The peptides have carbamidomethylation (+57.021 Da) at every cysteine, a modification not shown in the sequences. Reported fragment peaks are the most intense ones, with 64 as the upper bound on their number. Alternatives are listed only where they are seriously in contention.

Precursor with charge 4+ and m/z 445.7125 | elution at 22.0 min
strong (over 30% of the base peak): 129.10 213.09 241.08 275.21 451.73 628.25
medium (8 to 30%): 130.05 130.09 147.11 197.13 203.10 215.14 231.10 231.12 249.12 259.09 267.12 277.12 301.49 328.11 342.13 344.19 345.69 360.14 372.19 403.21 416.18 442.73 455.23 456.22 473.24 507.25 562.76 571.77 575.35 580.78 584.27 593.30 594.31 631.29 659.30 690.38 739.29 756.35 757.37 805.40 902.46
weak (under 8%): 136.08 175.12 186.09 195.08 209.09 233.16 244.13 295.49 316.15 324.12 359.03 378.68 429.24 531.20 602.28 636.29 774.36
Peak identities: 147.11 y1 +K; 275.21 y2 +K; 575.35 y5 +KGD; 690.38 y6 +D; 345.69 y6^2; 805.40 y7 +D; 403.21 y7^2; 902.46 y8 +P; 451.73 y8^2; 301.49 y8^3; 580.78 y10^2 +EE; 277.12 b2 +EF; 129.10 y1-H2O; 130.09 y1-NH3; 429.24 y4-H2O; 442.73 y8-H2O^2; 507.25 y9-H2O^2; 571.77 y10-H2O^2; 636.29 y11-H2O^2; 372.19 b3-H2O; 473.24 b4-H2O; 602.28 b5-H2O; 249.12 a2; 197.13 internal LT-H2O; 203.10 internal TE-CO; 213.09 internal PD; 215.14 internal LT; 231.10 internal TE; 244.13 internal DK; 324.12 internal EPD-H2O; 328.11 internal PDD; 342.13 internal EPD; 360.14 internal TEE; 416.18 internal DDKG; 628.25 internal PDDKGD
Best candidate: EFLTEEEPDDKGDKK
Confidence: very strong
Not ruled out: none
PTMs: none | Chemical formula: C76H118N18O31 | Calculated mass: 1778.8210 Da | Precursor error: -0.1 ppm | Cleavages seen: 8 of 14 | Protein's organism: Homo sapiens | Precursor neutral mass: 1778.821 Da

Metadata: The sample is from Homo sapiens. Experimental condition: strain: K562; treatment: none (nuclear proteome); extract: nuclear extract, FASP digest; method: label-free, SAX fractionation; fraction: SAX pH 3. The proteins underwent trypsin digestion. MS2 fragmentation method: HCD.